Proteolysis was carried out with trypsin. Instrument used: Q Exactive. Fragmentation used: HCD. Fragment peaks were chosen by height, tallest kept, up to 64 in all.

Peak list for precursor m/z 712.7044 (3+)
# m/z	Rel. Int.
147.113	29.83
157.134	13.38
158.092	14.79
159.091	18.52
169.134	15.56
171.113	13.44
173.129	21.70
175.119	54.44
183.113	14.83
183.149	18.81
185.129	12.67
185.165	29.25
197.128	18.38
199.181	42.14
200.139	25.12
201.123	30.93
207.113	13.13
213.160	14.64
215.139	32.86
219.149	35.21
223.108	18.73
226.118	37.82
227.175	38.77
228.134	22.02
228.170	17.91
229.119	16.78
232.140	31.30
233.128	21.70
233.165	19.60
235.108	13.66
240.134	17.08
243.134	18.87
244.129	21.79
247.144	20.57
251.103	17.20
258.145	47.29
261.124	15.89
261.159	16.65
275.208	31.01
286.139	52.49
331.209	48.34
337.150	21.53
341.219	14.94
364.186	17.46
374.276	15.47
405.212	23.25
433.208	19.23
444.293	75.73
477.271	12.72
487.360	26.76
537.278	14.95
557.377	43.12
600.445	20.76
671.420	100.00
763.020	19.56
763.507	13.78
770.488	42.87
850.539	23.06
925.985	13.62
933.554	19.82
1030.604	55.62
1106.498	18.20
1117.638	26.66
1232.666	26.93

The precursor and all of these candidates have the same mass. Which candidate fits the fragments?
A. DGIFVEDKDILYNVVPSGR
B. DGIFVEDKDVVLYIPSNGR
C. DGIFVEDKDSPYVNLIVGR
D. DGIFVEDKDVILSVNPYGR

Answer C: DGIFVEDKDSPYVNLIVGR.

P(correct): 0.99
Assigned peaks:
175.119 → y1+
232.140 → y2+
331.209 → y3+
444.293 → y4+
557.377 → y5+
671.420 → y6+
770.488 → y7+
933.554 → y8+
1030.604 → y9+
1117.638 → y10+
1232.666 → y11+
925.985 → y16++
286.139 → b3+
433.208 → b4+
1106.498 → b10+
158.092 → y1-NH3+
258.145 → a3+
405.212 → a4+
171.113 → int GI
185.165 → int IV-CO
199.181 → int LI-CO
200.139 → int NL-CO
201.123 → int VE-CO
213.160 → int IV
219.149 → int FV-CO
227.175 → int LI
228.134 → int NL
229.119 → int VE
233.128 → int PY-CO
233.165 → int IF-CO
244.129 → int DK
247.144 → int FV
261.124 → int PY
261.159 → int IF
341.219 → int NLI